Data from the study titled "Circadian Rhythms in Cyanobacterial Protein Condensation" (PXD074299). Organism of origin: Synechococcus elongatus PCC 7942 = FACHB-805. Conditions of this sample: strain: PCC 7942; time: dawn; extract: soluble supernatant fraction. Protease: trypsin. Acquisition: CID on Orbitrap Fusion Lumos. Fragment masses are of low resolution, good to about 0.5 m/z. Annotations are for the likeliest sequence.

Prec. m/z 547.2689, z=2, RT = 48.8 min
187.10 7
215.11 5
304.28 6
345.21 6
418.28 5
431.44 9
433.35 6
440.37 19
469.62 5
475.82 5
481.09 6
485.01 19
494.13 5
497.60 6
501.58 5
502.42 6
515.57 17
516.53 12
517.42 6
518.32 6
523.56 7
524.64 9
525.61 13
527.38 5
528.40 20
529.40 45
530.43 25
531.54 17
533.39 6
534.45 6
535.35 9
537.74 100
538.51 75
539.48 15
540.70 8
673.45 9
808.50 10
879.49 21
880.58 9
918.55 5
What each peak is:
y7 808.50
y8 +A 879.49
y8++ 440.37
b2 +TI 215.11
y8-H2O++ 431.44
a2 187.10
a4 345.21
y8 13C 880.58
Assignment: TIASQM[+15.9949]AEAR
Certainty: very low, 30%
Other possibilities: none of these, moderate, 70%